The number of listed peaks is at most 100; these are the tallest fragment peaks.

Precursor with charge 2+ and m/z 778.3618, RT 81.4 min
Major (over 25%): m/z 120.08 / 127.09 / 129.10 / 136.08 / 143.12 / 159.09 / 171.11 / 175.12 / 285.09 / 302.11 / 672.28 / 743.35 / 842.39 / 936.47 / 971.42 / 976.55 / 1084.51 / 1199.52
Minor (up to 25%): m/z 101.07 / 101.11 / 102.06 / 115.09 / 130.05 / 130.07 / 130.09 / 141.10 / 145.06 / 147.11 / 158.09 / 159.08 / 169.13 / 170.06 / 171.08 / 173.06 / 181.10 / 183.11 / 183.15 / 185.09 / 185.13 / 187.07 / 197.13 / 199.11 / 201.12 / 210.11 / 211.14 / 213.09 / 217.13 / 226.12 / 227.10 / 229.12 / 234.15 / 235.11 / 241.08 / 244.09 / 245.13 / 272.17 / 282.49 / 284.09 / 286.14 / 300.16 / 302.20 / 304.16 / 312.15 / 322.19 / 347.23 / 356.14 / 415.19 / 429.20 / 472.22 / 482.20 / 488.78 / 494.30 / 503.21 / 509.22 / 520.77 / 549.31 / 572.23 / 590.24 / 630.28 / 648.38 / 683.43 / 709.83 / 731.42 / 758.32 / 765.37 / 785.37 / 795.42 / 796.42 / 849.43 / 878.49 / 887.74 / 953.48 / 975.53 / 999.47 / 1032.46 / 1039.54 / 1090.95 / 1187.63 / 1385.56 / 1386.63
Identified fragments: y1 at 175.12; y4 at 509.22; y5 at 672.28; y6 at 785.37; y7 at 842.39; y8 at 971.42; y9 at 1084.51; y10 at 1199.52; b2 at 171.11; b4 at 472.22; y1-17 at 158.09; y2-17 at 245.13; a2 at 143.12; internal-IEG at 300.16; immonium E at 102.06; immonium Y at 136.08; immonium W at 159.09
Candidate: AVWDIEGIYC(cam)SSR, secure, 99%
Theoretical neutral mass: 1554.7137 Da; Mass error: -3.0 ppm; Backbone bonds with an ion: 9 of 12; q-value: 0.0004; Order taken from the database: A1-V2, C10-S12
Likely interfering peptide: DGEPDPFM(ox)VQFVR, 2+, precursor 776.86. Ions: b2 at 173.06; y4 at 549.31; y5 at 648.38; y6 at 795.42; y8 at 1039.54

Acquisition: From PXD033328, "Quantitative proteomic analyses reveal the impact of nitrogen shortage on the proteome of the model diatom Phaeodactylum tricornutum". This sample is of Phaeodactylum tricornutum origin. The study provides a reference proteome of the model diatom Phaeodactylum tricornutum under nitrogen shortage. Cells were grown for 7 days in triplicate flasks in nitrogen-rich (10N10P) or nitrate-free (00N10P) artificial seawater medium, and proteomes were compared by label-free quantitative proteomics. 20 µg protein stacked in NuPAGE gel, in-gel trypsin digestion, tip-based strong cation exchange into 4 fractions, C18 desalting; nanoLC (Reprosil C18, 140 min gradient) on Q Exactive HF, data-dependent MS/MS. Sample details: strain: Pt1 CCMP2561; material: cells; time: 7 days. Enzyme: trypsin. Data were collected with HCD fragmentation on Q Exactive HF.